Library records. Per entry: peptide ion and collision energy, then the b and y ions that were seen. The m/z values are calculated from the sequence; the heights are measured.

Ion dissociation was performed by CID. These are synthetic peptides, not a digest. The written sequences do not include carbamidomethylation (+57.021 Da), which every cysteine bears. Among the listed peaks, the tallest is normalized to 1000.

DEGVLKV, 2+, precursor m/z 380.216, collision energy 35
(118.086 110) y1+
(245.077 560) b2+
(246.181 160) y2+
(302.098 100) b3+
(321.676 200) b6++
(322.703 30) y6++
(359.265 410) y3+
(401.167 260) b4+
(458.334 50) y4+
(514.251 170) b5+
(515.355 1000) y5+
(642.346 510) b6+

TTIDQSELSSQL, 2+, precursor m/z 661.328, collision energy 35
(260.160 20) y2+
(347.193 30) y3+
(431.214 10) b4+
(434.225 50) y4+
(547.309 1000) y5+
(559.272 50) b5+
(646.304 60) b6+
(676.351 20) y6+
(763.383 60) y7+
(775.347 80) b7+
(888.431 70) b8+
(975.463 40) b9+
(1006.469 20) y9+
(1062.495 20) b10+
(1190.554 10) b11+

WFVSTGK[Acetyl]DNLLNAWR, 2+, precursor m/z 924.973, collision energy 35
(334.155 290) b2+
(361.198 400) y2+
(432.235 420) y3+
(433.223 260) b3+
(520.255 70) b4+
(546.278 890) y4+
(586.315 30) y9++
(614.825 20) y10++
(621.303 20) b5+
(652.338 20) b11++
(659.362 650) y5+
(665.349 30) y11++
(678.325 50) b6+
(708.865 90) y12++
(709.359 20) b12++
(744.878 30) b13++
(758.399 370) y13++
(772.446 180) y6+
(831.934 70) y14++
(848.430 140) b7+
(886.489 340) y7+
(963.457 160) b8+
(1001.516 660) y8+
(1077.500 70) b9+
(1171.622 200) y9+
(1190.584 240) b10+
(1228.643 680) y10+
(1303.668 290) b11+
(1329.691 400) y11+
(1416.723 1000) y12+
(1417.711 470) b12+
(1488.748 360) b13+
(1515.791 230) y13+
(1674.828 170) b14+

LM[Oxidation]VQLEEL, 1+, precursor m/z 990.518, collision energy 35
(360.195 30) b3+
(390.187 20) y3+
(488.254 170) b4+
(503.271 50) y4+
(601.338 320) b5+
(631.330 150) y5+
(730.380 740) b6+
(859.423 1000) b7+
(877.434 20) y7+

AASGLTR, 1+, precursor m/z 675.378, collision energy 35
(230.114 92) b3+
(276.167 323) y2+
(287.135 292) b4+
(389.251 169) y3+
(400.219 1000) b5+
(446.272 539) y4+
(501.267 861) b6+
(533.304 754) y5+
(604.341 200) y6+